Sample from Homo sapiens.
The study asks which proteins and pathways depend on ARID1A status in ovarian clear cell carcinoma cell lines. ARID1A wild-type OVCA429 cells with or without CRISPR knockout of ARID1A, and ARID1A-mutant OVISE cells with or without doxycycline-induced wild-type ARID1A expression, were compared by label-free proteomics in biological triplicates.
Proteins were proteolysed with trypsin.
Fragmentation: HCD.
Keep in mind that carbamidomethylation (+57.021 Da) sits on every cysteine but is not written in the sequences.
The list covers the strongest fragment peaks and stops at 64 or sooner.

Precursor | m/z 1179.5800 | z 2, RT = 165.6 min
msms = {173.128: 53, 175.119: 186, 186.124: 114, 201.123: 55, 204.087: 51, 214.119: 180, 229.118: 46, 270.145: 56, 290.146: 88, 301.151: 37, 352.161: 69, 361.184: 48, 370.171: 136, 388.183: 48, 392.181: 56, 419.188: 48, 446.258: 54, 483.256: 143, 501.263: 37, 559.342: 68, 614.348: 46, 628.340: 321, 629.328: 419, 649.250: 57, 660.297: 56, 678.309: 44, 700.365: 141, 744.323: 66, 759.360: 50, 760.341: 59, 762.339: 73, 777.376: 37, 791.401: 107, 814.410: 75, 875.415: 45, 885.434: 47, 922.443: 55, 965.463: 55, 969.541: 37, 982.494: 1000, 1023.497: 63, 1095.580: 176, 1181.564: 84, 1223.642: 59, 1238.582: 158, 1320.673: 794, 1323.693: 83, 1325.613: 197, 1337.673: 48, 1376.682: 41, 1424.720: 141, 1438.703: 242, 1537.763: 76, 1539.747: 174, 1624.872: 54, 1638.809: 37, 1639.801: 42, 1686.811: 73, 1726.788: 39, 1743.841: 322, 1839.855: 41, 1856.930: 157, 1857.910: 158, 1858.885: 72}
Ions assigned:
- 175.119: y1
- 290.146: y2
- 419.188: y3
- 629.328: y5
- 700.365: y6
- 814.410: y7
- 885.434: y8
- 982.494: y9
- 1095.580: y10
- 1223.642: y11
- 1337.673: y12
- 1424.720: y13
- 1539.747: y14
- 1686.811: y15
- 1743.841: y16
- 1856.930: y17
- 214.119: b2
- 301.151: b3
- 388.183: b4
- 501.263: b5
- 614.348: b6
- 965.463: y9-NH3
- 1320.673: y12-NH3
- 1726.788: y16-NH3
- 370.171: b4-H2O
- 483.256: b5-H2O
- 1639.801: b16-H2O
- 186.124: a2
- 173.128: internal SI-CO
- 201.123: internal SI
ID: NVSSILGFDSNQLPANAPIEDR at M+1, 0.90
Modified residues: none | Formula: C101H161N29O36 | Protein match: [Pyruvate dehydrogenase [acetyl-transferring]]-phosphatase 1, mitochondrial (PDP1, Q9P0J1) | Residues: 105-126 | Taxon: Homo sapiens | Precursor neutral mass: 2357.145 Da (M+1 peak) | Stretches of unproven order: N1-V2, P18-I19